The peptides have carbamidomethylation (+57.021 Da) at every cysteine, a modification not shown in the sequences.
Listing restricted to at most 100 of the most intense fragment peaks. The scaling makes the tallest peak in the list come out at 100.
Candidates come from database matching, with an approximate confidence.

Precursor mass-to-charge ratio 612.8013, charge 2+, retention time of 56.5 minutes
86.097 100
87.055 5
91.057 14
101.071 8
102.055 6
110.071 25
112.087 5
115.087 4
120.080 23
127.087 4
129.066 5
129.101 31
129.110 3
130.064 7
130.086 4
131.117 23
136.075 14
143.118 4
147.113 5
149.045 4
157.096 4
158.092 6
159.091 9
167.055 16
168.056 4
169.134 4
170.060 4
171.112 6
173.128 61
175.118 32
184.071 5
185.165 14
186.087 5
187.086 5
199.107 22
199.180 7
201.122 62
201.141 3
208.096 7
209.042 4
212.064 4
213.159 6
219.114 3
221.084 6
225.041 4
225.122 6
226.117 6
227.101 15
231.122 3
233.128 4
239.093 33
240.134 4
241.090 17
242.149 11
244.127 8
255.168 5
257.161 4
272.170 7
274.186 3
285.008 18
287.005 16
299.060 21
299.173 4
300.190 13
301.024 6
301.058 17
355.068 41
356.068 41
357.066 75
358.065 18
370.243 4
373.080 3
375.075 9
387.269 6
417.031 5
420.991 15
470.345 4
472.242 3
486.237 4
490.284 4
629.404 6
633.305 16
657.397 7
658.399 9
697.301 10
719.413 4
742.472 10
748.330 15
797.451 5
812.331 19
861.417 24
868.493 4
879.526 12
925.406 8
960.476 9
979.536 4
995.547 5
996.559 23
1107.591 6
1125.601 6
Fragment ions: 175.12 y1 +R, 697.30 y5, 812.33 y6 +D, 925.41 y7 +L, 201.12 b2 +SL, 300.19 b3 +V, 158.09 y1-17, 486.24 y4-64, 633.31 y5-64, 748.33 y6-64, 861.42 y7-64, 173.13 a2, 86.10 L/I immonium, 87.06 N immonium, 112.09 R-17 immonium, 120.08 F immonium
Proposed peptide: SLVLDFNM(+15.99)NR
Confidence in the match: near certain
Other candidates: none found
Monoisotopic mass: 1223.5969 Da
Mass error: -7.2 ppm
Intensity explained: 32%
Backbone bonds with an ion: 5 of 9
Precursor neutral mass: 1223.588 Da

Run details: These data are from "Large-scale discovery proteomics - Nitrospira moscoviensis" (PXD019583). The sample was taken from Nitrospira moscoviensis. Conditions of this sample: run type: fraction series; strain: M-1; genome: NZ_CP011801.1; material: cells; medium: NOB mineral salts medium with nitrite; setting: membrane bioreactor, steady state; extract: soluble protein fraction, high pH reversed-phase fractionated; fraction: high pH fraction 6. The proteins had been digested by trypsin. The measurements were made on Q Exactive.